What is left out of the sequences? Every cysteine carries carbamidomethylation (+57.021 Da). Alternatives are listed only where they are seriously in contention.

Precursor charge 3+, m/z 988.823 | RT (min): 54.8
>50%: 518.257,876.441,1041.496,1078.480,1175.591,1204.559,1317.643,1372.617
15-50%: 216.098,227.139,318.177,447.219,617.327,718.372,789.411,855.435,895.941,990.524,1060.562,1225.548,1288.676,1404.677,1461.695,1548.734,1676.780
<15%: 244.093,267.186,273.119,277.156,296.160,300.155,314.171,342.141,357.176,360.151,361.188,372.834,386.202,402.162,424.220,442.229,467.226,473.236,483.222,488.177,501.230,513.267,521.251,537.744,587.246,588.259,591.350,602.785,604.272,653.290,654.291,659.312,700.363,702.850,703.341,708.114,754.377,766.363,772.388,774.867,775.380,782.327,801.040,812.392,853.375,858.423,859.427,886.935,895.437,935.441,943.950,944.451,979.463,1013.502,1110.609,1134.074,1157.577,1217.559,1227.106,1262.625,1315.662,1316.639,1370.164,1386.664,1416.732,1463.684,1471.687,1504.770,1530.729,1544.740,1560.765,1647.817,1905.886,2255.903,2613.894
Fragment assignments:
  216.098 int SQ
  227.139 b2+
  273.119 int GSQ
  277.156 int YL
  296.160 b3-H2O+
  300.155 int LDA
  314.171 b3+
  318.177 y3+
  357.176 int QLD
  360.151 int SGSQ
  386.202 y8-H2O++
  402.162 int SQAD
  424.220 b4-H2O+
  442.229 b4+
  447.219 y4+
  501.230 y5-NH3+
  513.267 b5+
  518.257 y5+
  521.251 b10++
  602.785 b11++
  617.327 y6+
  700.363 y7-H2O+
  718.372 y7+
  772.388 y8-NH3+
  774.867 b15++
  789.411 y8+
  855.435 b8+
  876.441 y9+
  895.437 b17++
  895.941 b17++ M+1
  943.950 b18-H2O++
  944.451 b18-H2O++ M+1
  979.463 b19-H2O++
  1013.502 a10+
  1041.496 b10+
  1060.562 y11+
  1157.577 y12-H2O+
  1175.591 y12+
  1204.559 b11+
  1288.676 y13+
  1317.643 b12+
  1386.664 b13-H2O+
  1404.677 b13+
  1416.732 y14+
  1461.695 b14+
  1530.729 b15-H2O+
  1548.734 b15+
  1647.817 y17+
  1676.780 b16+
First choice: (fo)-VVSQADARGEYLSGSQLDALSATVAEGNK (prob. 0.75)
Observed mass: 2963.447 Da

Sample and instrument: Species of origin: Synechocystis sp. PCC 6803 substr. GT-I. The study asks why oscillating transcription under day-night cycles does not translate into oscillating protein levels in cyanobacteria. Synechocystis sp. PCC 6803 was grown in a turbidostat photobioreactor under an artificial sinusoidal day-night light regime and sampled at five diurnal time points in duplicate. The runs are the shotgun proteomics layer of a transcriptome, translatome and proteome comparison. The protease used was trypsin. The instrument in this experiment was Q Exactive HF; ions were fragmented by HCD.